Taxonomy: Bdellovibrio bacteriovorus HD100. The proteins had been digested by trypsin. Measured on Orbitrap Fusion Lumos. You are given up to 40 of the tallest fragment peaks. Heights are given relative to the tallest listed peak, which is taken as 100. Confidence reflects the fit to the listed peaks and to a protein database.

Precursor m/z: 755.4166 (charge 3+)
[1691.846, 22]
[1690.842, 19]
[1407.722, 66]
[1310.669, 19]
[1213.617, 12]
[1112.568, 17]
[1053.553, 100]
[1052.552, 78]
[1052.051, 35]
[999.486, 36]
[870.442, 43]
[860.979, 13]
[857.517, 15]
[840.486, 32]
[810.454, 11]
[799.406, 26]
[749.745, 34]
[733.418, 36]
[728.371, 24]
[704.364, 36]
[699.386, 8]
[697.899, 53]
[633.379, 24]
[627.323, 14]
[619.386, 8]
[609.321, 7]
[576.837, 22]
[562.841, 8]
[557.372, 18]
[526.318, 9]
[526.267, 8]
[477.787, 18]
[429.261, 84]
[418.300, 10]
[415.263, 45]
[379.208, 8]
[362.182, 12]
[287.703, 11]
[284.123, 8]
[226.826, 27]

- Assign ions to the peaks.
    379.208 y3+
  627.323 y5+
  728.371 y6+
  799.406 y7+
  870.442 y8+
  999.486 y9+
  1112.568 y10+
  1213.617 y11+
  1310.669 y12+
  1407.722 y13+
  704.364 y13++
  1690.842 y16+
  418.300 b1+
  287.703 b2++
  857.517 b5+
  429.261 b5++
  477.787 b6++
  526.318 b7++
  576.837 b8++
  633.379 b9++
  697.899 b10++
  733.418 b11++
  362.182 y3-NH3+
  557.372 b2-NH3+
  840.486 b5-NH3+
  810.454 b13-H2O++
  860.979 b14-H2O++
  749.745 parent-NH3+++
  284.123 internal PGE
  609.321 internal PPTLEA
  1691.846 y16+ isotope

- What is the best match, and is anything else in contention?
  - [TMTpro]-LRPGEPPTLEAATTFFGR - very strong, 99%

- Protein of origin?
  DNA-directed RNA polymerase subunit beta (rpoB, Q6MJ09), residues 390 to 407.

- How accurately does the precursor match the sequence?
  The calculated m/z is 755.4168, so the error is -0.3 ppm.